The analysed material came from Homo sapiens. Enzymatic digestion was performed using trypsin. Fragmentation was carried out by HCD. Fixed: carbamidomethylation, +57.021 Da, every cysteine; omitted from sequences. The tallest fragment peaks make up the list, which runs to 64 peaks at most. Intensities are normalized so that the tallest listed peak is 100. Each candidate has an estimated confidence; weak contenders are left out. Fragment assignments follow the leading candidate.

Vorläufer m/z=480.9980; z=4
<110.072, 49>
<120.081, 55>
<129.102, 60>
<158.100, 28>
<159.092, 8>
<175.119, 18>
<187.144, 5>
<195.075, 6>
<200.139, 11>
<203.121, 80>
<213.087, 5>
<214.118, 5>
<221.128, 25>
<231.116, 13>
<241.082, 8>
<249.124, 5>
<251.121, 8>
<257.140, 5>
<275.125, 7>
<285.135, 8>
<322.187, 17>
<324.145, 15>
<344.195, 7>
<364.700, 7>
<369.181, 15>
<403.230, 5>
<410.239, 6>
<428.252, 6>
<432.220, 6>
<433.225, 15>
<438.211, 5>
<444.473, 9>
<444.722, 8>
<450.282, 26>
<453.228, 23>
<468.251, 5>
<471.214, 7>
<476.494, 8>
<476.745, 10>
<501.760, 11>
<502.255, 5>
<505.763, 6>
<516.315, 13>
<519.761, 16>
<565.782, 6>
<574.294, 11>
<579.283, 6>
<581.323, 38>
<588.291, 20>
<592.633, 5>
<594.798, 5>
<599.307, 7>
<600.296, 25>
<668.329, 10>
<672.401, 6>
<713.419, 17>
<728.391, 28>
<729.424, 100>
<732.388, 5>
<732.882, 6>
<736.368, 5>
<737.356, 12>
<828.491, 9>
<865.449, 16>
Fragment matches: 450.282 = y3 +FRK | 581.323 = y4 +M | 728.391 = y5 +F | 364.700 = y5^2 | 865.449 = y6 +H | 433.225 = y6^2 | 501.760 = y7^2 +H | 594.798 = y8^2 +W | 668.329 = y9^2 +F | 129.102 = y1-H2O | 241.082 = b2-H2O | 519.761 = b8-H2O^2 | 588.291 = b9-H2O^2 | 476.494 = precursor-H2O^4 | 476.745 = precursor-NH3^4 | 471.214 = int FWH | 599.307 = int KFWH | 110.072 = imm(H) | 120.081 = imm(F) | 159.092 = imm(W)
Potential peptides:
1. EEAKKFWHHFMFRK, high
Mods: none; Elemental formula: C92H129N25O19S; Cleavages seen: 7 of 13; Protein: Cerberus (CER1, O95813); Location: 128-141; Organism: Homo sapiens; Precursor neutral mass: 1919.963 Da; Order taken from the database: E1-K5, F12-K14